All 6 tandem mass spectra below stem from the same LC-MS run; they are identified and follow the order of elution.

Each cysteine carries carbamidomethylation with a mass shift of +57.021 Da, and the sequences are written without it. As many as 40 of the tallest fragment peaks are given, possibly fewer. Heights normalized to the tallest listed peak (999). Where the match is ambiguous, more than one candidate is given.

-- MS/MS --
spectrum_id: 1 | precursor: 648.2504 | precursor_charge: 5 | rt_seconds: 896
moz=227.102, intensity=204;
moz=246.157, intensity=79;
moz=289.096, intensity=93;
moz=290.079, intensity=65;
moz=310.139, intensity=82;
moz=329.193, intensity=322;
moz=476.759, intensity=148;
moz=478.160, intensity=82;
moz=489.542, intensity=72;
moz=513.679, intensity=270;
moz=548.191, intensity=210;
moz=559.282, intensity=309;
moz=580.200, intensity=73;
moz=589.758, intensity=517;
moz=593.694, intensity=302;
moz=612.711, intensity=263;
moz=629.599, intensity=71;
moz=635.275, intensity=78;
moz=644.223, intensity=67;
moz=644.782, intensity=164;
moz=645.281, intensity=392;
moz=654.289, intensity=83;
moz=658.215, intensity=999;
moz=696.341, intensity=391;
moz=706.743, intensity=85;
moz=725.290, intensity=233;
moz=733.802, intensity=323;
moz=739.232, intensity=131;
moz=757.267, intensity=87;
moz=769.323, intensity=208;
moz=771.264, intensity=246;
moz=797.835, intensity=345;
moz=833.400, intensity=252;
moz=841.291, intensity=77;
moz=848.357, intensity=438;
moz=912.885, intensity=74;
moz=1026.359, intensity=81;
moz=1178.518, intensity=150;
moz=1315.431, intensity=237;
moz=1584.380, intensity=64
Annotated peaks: 329.193 = y3 +GPR, 559.282 = y5 +TE, 696.341 = y6 +H, 833.400 = y7 +H, 1178.518 = y10 +GCQ, 589.758 = y10(2+), 733.802 = y12(2+) +CQ, 489.542 = y12(3+), 769.323 = y13(2+) +A, 797.835 = y14(2+) +G, 848.357 = y15(2+) +T, 912.885 = y16(2+) +E, 739.232 = b6, 478.160 = b8(2+) +SE, 1026.359 = b9 +A, 513.679 = b9(2+), 593.694 = b10(2+) +C, 1315.431 = b11 +E, 658.215 = b11(2+), 706.743 = b12(2+) +P, 771.264 = b13(2+) +E, 548.191 = b14(3+) +T, 644.223 = b17(3+) +GAC, 644.782 = y11-18(2+), 645.281 = y11-17(2+), 725.290 = y12-17(2+), 841.291 = b15-18(2+), 227.102 = internal EP, 289.096 = internal CQ, 290.079 = internal CE
Putative IDs:
- CSCHGHSEACEPETGACQGCQHHTEGPR as its M+1 isotope, high, 90%
Monoisotopic mass: 3235.2131 Da; Cleavages seen: 16 of 27

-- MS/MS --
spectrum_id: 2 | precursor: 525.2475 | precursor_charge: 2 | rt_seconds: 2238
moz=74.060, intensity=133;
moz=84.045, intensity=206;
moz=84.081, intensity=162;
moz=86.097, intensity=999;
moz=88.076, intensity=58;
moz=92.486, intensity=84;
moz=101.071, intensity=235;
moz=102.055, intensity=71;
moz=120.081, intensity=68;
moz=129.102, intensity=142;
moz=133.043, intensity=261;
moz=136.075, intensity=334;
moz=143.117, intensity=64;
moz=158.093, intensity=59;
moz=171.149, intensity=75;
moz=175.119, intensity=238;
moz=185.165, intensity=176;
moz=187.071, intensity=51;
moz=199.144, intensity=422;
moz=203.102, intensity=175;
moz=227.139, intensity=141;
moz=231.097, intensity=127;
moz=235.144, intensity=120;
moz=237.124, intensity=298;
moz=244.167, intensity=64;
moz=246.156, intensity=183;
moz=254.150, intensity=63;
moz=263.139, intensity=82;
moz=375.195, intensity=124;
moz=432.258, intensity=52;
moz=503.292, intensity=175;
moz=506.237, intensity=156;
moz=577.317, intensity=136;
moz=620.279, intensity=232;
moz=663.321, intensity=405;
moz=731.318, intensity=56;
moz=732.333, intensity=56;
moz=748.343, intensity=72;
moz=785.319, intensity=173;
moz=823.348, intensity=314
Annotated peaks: 175.119 = y1 +R, 432.258 = y4 +TVG, 503.292 = y5 +A, 663.321 = y6 +C, 823.348 = y7 +C, 227.139 = b2 +[Acetyl]-AL, 158.093 = y1-17, 199.144 = a2, 74.060 = imm(T), 86.097 = imm(L/I), 133.043 = imm(C(cam))
Putative IDs:
- [Acetyl]-ALCCATVGR, very high, 99%
Monoisotopic mass: 1048.4794 Da; Cleavages seen: 5 of 8

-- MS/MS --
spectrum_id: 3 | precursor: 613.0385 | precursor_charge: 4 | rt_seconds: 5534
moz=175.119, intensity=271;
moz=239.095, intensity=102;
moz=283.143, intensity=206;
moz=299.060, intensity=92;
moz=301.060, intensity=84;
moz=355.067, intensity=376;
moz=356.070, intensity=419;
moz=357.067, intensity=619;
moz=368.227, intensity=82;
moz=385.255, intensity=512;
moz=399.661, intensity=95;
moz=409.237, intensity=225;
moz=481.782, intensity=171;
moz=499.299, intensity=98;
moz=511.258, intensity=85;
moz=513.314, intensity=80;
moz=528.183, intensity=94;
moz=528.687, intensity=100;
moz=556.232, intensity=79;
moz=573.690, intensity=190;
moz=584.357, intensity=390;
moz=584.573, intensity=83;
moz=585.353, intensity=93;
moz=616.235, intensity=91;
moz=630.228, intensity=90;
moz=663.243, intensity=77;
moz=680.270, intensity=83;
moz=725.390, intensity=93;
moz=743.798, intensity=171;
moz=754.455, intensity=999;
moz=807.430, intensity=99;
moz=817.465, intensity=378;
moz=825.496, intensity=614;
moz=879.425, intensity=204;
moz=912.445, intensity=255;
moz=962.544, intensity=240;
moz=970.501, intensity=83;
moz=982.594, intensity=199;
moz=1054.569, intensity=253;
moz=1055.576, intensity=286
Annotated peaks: 175.119 = y1 +R, 385.255 = y3 +PL, 513.314 = y4 +Q, 584.357 = y5 +A, 754.455 = y7 +GL, 825.496 = y8 +A, 962.544 = y9 +H, 481.782 = y9(2+), 663.243 = b6, 573.690 = b9(2+) +YCC, 630.228 = b10(2+) +I, 743.798 = b12(2+) +VQ, 584.573 = b15(3+) +HAG, 368.227 = y3-17
Putative IDs:
- SGDEHHYCCIVQHAGLAQPLR as its M+1 isotope, high, 90%
Monoisotopic mass: 2447.1223 Da; Cleavages seen: 11 of 20

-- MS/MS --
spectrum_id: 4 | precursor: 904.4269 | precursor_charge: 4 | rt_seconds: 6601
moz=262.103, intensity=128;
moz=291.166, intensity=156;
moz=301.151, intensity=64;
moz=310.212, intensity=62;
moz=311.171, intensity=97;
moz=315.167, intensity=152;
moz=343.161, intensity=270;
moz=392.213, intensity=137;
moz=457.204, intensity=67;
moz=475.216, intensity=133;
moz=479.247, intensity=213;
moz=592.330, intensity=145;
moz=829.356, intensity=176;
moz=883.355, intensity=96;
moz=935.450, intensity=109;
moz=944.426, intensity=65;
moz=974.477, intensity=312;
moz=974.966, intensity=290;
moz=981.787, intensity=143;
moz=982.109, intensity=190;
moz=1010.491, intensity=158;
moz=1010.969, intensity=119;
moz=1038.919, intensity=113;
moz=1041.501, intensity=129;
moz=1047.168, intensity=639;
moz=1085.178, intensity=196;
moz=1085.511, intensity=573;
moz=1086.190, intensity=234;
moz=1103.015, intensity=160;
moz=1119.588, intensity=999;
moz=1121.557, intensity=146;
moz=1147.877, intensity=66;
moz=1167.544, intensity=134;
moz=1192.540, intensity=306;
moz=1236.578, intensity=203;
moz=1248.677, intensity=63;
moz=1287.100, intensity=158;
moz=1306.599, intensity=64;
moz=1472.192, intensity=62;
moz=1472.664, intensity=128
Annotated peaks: 291.166 = y3 +SGK, 392.213 = y4 +T, 479.247 = y5 +S, 592.330 = y6 +L, 1119.588 = y11, 974.477 = y18(2+), 1103.015 = y21(2+) +GEA, 1167.544 = y22(2+) +E, 1472.192 = y27(2+), 981.787 = y27(3+), 1047.168 = y29(3+) +PV, 1085.178 = y30(3+) +N, 262.103 = b3 +SSS, 475.216 = b5 +VN, 343.161 = b4-18, 457.204 = b5-18, 301.151 = internal SVN, 310.212 = internal PVL, 311.171 = internal VNP, 1085.511 = y30(3+) 13C
Putative IDs:
- SSSVNPVLEETHEGEAPGCEEQKPTSEILSTSGK as its M+1 isotope, high, 90%
Monoisotopic mass: 3612.6737 Da; Cleavages seen: 12 of 33

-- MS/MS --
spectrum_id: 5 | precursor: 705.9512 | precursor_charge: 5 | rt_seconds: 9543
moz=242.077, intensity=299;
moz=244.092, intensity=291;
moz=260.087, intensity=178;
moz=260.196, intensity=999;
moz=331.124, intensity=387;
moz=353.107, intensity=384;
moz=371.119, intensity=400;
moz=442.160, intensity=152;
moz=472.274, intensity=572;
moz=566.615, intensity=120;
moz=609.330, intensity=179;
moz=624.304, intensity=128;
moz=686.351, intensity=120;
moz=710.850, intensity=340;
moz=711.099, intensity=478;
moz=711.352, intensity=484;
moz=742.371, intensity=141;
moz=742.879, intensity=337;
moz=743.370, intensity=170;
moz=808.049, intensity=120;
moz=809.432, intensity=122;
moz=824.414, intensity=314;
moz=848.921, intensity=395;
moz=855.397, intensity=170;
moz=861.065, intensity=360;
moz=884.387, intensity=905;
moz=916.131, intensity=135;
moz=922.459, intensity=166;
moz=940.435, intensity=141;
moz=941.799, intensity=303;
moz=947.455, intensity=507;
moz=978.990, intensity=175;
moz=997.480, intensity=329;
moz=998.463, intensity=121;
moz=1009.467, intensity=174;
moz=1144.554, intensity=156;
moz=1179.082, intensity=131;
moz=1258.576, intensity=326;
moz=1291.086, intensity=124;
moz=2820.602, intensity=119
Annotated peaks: 260.196 = y2 +IK, 472.274 = y4 +PD, 609.330 = y5 +H, 884.387 = y7 +CD, 997.480 = y8 +I, 1144.554 = y9 +F, 1258.576 = y10 +N, 940.435 = y16(2+), 1179.082 = y20(2+), 947.455 = y25(3+), 242.077 = internal DSG-18, 260.087 = internal DSG, 331.124 = internal QDS
Putative IDs:
- LLQDSGAPDGTLNIIHGQHEAVNFICDHPDIK as its M+1 isotope, high, 90%
Monoisotopic mass: 3523.7154 Da; Cleavages seen: 10 of 31

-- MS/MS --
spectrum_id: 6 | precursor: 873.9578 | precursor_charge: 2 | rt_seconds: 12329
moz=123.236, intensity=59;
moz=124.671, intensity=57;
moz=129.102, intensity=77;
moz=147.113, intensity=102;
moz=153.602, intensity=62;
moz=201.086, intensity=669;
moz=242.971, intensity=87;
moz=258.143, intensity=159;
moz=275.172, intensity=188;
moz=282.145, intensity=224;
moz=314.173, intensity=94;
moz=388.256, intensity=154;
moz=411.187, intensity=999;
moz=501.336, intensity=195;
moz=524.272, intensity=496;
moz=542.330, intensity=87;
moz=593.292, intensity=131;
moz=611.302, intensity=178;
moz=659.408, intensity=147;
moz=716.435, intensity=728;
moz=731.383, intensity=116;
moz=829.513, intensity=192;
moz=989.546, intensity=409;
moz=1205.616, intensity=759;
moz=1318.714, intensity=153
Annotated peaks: 147.113 = y1 +K, 275.172 = y2 +Q, 388.256 = y3 +I, 501.336 = y4 +L, 659.408 = y6 +SA, 716.435 = y7 +G, 829.513 = y8 +I, 989.546 = y9 +C, 1205.616 = y11 +SE, 1318.714 = y12 +L, 129.102 = y1-18, 258.143 = y2-17, 282.145 = b3-17, 411.187 = b4-17, 524.272 = b5-17, 611.302 = b6-17, 201.086 = internal AE, 314.173 = internal AEL
Putative IDs:
- QVAELSECIGSALIQK as its M+1 isotope, high, 90%
Monoisotopic mass: 1744.9029 Da; Cleavages seen: 10 of 15

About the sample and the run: Organism: Homo sapiens. Omental adipose tissue proteins were digested, 15 µg loaded per run, and analysed by label-free LC-MS/MS on a Q Exactive. The sample: material: omental adipose tissue; method: label-free, Q Exactive. Digestion: trypsin. Fragmentation was done with HCD.